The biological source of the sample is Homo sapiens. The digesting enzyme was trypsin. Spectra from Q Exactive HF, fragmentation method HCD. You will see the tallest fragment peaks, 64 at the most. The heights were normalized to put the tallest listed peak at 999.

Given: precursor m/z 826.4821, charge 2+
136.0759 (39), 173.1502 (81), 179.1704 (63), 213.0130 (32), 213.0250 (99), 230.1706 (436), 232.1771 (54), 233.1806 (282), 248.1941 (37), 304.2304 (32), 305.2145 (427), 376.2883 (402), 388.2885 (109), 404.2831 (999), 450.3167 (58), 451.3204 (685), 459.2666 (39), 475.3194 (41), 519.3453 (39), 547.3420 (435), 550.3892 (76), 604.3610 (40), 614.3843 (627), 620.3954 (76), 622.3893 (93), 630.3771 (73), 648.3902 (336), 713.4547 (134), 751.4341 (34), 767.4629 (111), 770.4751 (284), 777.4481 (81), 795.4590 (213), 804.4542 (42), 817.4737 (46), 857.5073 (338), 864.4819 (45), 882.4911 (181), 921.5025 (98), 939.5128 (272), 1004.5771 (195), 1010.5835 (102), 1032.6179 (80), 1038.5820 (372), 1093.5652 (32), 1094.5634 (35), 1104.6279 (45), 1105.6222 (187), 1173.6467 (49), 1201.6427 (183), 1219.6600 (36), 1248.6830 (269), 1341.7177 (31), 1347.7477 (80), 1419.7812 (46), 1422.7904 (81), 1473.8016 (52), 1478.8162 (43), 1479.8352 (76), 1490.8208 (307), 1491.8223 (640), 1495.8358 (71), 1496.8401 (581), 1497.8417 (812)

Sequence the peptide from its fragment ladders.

Neutral mass 1650.950 Da (precursor m/z 826.4821, 2+).

The y series goes from the C-terminus, and its starting value is water plus a proton (19.018):
y1 451.3204: +432.3026 = K(+304.21)
y2 614.3843: +163.0639 = Y
y3 713.4547: +99.0704 = V
y4 770.4751: +57.0204 = G
y5 857.5073: +87.0322 = S
y6 1004.5771: +147.0698 = F
y7 1105.6222: +101.0451 = T
y8 1248.6830: +143.0608 = E(+14.02)
End of the y ladder to MH+: 403.27 = V with the terminal +304.21

b ions, from the N-terminus, starting at a proton (1.007):
b1 404.2831: +403.2758 = V with the terminal +304.21
b2 547.3420: +143.0589 = E(+14.02)
b3 648.3902: +101.0482 = T
b4 795.4590: +147.0688 = F
b5 882.4911: +87.0321 = S
b6 939.5128: +57.0217 = G
b7 1038.5820: +99.0692 = V
b8 1201.6427: +163.0607 = Y
End of the b ladder to MH+ - H2O: 432.30 = K(+304.21)

The assignment is [+304.2071]-VE[+14.0157]TFSGVYK[+304.2071], and calculation gives its mass as 1650.948 Da.

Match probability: 0.90
Fragment matches: 404.2831 (b1), 451.3204 (y1), 614.3843 (y2), 547.3420 (b2), 305.2145 (cleaved tag), 376.2883 (a1), 1038.5820 (b7), 857.5073 (y5), 648.3902 (b3), 770.4751 (y4), 939.5128 (b6), 1248.6830 (y8), 795.4590 (b4), 1004.5771 (y6), 1105.6222 (y7), 1201.6427 (b8), 882.4911 (b5), 713.4547 (y3), 767.4629 (a4), 1010.5835 (a7), 921.5025 (b6-H2O), 777.4481 (b4-H2O), 620.3954 (a3), 630.3771 (b3-H2O), 1173.6467 (a8), 817.4737 (p-H2O++), 864.4819 (b5-H2O), 136.0759 (immonium Y), 519.3453 (a2)